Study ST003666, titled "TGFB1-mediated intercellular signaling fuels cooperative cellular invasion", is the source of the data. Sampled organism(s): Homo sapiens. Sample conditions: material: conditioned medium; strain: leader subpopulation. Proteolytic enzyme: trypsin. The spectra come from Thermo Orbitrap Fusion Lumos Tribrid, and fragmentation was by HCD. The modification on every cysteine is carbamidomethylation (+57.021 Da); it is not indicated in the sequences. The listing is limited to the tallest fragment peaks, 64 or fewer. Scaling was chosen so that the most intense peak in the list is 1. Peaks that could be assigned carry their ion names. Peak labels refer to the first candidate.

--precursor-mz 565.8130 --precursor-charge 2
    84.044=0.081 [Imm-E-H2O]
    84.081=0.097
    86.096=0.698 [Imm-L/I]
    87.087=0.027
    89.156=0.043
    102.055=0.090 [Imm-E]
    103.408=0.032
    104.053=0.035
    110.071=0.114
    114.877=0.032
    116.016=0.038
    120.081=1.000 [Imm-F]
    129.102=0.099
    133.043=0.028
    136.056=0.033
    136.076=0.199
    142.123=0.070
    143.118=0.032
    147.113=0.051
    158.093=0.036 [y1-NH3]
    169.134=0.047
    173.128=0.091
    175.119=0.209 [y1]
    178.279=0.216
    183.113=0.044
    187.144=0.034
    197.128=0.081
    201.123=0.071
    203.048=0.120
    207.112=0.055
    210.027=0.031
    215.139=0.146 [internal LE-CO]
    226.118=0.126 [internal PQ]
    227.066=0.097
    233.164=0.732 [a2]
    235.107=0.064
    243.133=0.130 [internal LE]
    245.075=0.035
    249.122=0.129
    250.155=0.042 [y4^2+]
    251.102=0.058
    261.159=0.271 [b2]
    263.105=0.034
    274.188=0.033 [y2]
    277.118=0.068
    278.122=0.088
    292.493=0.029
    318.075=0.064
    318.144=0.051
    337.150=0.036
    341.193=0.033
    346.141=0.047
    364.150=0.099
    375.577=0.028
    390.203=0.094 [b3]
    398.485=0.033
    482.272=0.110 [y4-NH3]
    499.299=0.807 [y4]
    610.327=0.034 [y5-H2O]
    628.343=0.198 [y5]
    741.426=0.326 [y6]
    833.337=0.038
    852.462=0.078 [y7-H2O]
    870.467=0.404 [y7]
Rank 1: FLELEPQVR
Estimated probability: 0.99
Next best: n/a
PTMs: none
Elemental formula: C52H83N13O15
Mass error: -1.5 ppm
Intensity explained: 67%
Cleavages seen: 6 of 8
Source protein: COP9 signalosome complex subunit 1 (GPS1, Q13098)
Protein positions: 319-327
Taxon: Homo sapiens
Cleavage: one end was not made by the enzyme